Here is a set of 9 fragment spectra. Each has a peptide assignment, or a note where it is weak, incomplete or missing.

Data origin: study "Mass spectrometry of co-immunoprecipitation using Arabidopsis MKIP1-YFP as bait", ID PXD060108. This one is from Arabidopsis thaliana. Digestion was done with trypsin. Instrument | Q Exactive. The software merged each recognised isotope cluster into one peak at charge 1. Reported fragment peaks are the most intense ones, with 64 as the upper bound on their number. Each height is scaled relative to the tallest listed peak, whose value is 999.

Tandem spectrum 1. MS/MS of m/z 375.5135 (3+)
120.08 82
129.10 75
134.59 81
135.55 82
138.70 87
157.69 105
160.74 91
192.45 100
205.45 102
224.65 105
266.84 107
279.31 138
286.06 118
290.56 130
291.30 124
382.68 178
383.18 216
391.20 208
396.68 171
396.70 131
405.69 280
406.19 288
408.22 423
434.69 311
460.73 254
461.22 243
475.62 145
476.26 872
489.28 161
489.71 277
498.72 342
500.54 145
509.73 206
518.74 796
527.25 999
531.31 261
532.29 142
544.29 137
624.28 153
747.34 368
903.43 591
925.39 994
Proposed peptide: no peptide assigned

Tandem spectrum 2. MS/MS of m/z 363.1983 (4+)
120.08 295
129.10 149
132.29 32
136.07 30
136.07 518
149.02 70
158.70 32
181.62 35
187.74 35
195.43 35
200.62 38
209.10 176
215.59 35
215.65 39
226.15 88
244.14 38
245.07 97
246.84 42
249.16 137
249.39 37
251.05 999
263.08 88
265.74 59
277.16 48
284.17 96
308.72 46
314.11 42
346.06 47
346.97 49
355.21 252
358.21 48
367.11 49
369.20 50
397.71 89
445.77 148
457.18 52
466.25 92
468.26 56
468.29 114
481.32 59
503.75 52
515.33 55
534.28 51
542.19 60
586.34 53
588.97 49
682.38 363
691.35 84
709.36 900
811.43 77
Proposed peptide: NGVLLESFATRDK 50%
Explained peaks:
m/z 120.08: imm F
m/z 129.10: y1-H2O
m/z 200.62: y3-H2O++
m/z 369.20: y6++

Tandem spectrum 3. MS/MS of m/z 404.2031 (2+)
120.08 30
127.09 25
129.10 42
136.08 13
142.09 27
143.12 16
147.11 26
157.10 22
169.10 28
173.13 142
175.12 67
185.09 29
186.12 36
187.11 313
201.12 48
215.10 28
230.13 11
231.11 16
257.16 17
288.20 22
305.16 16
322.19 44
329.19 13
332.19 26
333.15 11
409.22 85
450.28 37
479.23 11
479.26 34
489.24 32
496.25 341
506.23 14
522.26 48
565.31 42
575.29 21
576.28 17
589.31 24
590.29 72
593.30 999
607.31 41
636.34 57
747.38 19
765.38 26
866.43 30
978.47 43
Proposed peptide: DVPSSFR 90%
Explained peaks:
m/z 120.08: imm F
m/z 157.10: int. PS-CO
m/z 175.12: y1
m/z 185.09: int. PS
m/z 187.11: a2
m/z 215.10: b2
m/z 305.16: y2-NH3
m/z 322.19: y2
m/z 409.22: y3
m/z 479.23: y4-NH3
m/z 496.25: y4
m/z 575.29: y5-H2O
m/z 576.28: y5-NH3
m/z 593.30: y5

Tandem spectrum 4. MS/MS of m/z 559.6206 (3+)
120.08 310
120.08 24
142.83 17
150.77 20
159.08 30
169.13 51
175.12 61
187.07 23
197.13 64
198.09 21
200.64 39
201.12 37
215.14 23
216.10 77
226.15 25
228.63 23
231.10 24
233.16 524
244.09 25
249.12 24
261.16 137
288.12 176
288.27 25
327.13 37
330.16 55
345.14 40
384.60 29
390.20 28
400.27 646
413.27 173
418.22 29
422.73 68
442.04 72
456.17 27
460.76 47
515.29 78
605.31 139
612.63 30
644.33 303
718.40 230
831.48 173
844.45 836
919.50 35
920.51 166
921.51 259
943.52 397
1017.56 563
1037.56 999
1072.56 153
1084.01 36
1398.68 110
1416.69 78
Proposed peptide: LFENTEVSLEDPKR 98%
Explained peaks:
m/z 120.08: imm F
m/z 175.12: y1
m/z 198.09: int. NT-H2O
m/z 200.64: y3++
m/z 201.12: int. SL
m/z 216.10: int. NT
m/z 226.15: int. PK
m/z 231.10: int. TE
m/z 233.16: a2
m/z 244.09: int. EN
m/z 261.16: b2
m/z 327.13: int. ENT-H2O
m/z 330.16: int. TEV
m/z 345.14: int. ENT
m/z 390.20: b3
m/z 400.27: y3
m/z 422.73: y7++
m/z 515.29: y4
m/z 644.33: y5
m/z 844.45: y7
m/z 943.52: y8
m/z 1072.56: y9
m/z 1398.68: y12-H2O
m/z 1416.69: y12

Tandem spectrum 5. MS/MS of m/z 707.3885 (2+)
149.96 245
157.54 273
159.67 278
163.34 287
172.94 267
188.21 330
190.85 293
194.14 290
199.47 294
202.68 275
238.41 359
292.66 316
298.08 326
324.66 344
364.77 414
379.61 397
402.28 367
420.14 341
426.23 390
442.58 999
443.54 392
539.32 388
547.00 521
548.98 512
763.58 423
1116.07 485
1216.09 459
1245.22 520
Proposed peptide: none found

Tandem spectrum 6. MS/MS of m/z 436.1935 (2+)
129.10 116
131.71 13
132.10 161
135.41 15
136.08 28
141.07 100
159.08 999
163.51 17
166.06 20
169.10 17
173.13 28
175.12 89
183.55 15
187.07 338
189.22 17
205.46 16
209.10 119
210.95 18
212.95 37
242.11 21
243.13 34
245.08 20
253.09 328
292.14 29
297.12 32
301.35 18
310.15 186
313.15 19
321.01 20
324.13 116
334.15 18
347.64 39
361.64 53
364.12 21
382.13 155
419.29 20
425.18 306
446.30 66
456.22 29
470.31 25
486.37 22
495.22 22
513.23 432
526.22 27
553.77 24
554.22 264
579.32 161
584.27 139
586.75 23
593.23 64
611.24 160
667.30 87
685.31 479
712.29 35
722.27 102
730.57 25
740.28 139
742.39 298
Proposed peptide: DATAHDEL 90%
Explained peaks:
m/z 132.10: y1
m/z 159.08: a2
m/z 187.07: b2
m/z 209.10: int. AH
m/z 243.13: y2-H2O
m/z 245.08: int. DE
m/z 253.09: int. HD
m/z 292.14: int. TAH-H2O
m/z 297.12: b6-H2O++
m/z 310.15: int. TAH
m/z 324.13: int. AHD
m/z 334.15: y6-H2O++
m/z 361.64: b7-H2O++
m/z 364.12: int. HDE-H2O
m/z 382.13: int. HDE
m/z 425.18: int. TAHD
m/z 495.22: y4-H2O
m/z 513.23: y4
m/z 584.27: y5
m/z 593.23: b6-H2O
m/z 611.24: b6
m/z 667.30: y6-H2O
m/z 685.31: y6
m/z 712.29: a7
m/z 722.27: b7-H2O
m/z 740.28: b7

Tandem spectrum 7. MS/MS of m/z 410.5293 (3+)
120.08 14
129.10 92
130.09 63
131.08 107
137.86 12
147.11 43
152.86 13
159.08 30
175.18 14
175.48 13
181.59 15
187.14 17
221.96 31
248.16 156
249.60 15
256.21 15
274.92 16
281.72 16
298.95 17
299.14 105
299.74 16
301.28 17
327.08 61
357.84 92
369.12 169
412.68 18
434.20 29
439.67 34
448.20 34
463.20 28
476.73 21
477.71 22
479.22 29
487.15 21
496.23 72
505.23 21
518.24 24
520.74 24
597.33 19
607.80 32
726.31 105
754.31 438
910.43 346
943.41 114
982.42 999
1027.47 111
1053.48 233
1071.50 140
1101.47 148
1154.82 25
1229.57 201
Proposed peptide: no peptide assigned

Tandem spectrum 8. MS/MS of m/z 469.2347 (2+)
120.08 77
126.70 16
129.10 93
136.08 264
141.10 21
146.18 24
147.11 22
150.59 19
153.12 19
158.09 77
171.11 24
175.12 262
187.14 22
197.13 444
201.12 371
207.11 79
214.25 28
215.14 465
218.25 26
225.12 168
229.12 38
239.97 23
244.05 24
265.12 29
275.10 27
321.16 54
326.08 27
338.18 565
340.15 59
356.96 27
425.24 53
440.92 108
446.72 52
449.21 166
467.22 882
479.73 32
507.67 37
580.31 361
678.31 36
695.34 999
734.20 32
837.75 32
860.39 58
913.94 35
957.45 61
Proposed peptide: ELDIEYR 95%
Explained peaks:
m/z 136.08: imm Y
m/z 158.09: y1-NH3
m/z 175.12: y1
m/z 201.12: int. LD-CO
m/z 215.14: a2
m/z 225.12: b2-H2O
m/z 229.12: int. LD
m/z 321.16: y2-NH3
m/z 338.18: y2
m/z 340.15: b3-H2O
m/z 449.21: y3-H2O
m/z 467.22: y3
m/z 580.31: y4
m/z 678.31: y5-NH3
m/z 695.34: y5

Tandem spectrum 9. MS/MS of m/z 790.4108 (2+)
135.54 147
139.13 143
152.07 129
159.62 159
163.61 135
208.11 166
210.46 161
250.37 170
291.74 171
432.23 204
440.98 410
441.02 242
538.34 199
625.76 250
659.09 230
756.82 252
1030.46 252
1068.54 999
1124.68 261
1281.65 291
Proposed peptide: no reliable match